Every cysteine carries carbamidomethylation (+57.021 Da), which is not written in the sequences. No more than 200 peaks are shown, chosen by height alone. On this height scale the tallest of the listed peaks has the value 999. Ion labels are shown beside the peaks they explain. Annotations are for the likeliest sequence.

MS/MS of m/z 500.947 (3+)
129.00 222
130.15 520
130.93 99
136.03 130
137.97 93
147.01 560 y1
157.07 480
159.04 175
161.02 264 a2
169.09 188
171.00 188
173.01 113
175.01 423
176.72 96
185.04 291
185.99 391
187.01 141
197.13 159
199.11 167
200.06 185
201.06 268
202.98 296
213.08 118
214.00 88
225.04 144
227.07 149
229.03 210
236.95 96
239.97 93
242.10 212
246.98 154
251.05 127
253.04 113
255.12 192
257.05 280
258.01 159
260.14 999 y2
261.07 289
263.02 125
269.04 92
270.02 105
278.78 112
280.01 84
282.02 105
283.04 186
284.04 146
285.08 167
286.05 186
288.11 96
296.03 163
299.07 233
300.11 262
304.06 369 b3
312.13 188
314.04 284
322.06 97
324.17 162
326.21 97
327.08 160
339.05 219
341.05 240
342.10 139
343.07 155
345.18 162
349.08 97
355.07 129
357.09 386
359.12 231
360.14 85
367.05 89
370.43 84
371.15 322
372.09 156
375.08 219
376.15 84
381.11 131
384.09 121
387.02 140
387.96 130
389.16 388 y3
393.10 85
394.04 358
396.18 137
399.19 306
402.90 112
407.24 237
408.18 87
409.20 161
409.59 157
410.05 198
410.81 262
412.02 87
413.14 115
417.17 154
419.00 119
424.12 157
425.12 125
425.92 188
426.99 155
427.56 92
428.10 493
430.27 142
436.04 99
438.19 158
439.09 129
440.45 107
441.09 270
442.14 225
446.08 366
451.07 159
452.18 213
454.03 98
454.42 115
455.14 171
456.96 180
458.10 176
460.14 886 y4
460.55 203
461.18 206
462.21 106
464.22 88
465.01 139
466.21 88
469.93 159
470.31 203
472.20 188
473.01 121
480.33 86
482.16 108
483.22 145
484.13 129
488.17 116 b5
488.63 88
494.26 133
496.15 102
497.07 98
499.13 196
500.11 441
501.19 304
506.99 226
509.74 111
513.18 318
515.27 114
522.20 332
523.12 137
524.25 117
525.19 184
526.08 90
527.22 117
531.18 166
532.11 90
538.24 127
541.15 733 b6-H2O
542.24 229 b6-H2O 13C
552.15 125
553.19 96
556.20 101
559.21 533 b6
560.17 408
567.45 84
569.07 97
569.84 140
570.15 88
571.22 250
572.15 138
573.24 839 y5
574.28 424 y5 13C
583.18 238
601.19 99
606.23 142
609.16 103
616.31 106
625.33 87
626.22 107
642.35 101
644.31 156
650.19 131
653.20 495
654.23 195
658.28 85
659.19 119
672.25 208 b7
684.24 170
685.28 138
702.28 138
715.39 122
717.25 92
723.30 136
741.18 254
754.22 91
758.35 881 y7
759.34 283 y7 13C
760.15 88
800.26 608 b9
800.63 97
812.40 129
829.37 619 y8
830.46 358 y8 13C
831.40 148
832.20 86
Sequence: TSDIAALAGQIAEIK - 99%
Formula: C65H113N17O23
Calculated mass: 1499.8195 Da
Intensity explained: 23%
Backbone bonds with an ion: 11 of 14
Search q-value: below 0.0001
Measured neutral mass: 1499.819 Da
Order not shown by the fragments: T1-D3, I4-A5

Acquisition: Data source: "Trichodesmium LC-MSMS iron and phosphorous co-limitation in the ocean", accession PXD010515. Species of origin: Trichodesmium erythraeum IMS101. Conditions of this sample: strain: IMS101. The digestion used trypsin. What were the spectra measured on? Orbitrap Fusion. Fragment tolerance: 0.5 m/z.